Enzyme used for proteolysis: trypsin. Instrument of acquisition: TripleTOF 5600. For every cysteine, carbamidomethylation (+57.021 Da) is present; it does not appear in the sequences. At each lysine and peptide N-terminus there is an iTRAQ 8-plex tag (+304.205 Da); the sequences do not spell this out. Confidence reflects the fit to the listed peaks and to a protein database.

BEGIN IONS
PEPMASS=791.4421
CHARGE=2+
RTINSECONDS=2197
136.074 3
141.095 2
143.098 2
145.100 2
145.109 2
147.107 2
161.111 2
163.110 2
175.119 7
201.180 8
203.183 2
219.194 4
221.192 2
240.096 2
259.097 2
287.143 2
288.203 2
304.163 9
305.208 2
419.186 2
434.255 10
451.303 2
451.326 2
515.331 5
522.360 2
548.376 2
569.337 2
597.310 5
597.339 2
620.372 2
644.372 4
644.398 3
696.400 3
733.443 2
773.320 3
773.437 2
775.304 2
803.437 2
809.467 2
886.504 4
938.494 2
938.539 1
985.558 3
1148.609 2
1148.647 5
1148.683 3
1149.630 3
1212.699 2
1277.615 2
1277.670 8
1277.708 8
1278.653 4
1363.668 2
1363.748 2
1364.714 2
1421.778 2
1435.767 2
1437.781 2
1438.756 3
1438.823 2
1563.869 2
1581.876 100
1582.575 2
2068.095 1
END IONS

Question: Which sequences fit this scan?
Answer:
1) EYVLEELNIR, probability 99%

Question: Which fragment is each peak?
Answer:
imm Y 136.074
y1+ 175.119
y2+ 288.203
b1+ 434.255
y4+ 515.331
b2+ 597.310
y5+ 644.372
b3+ 696.400
b4+ 809.467
y7+ 886.504
y8+ 985.558
y9+ 1148.647
b8-NH3+ 1277.670
prec+ 1581.876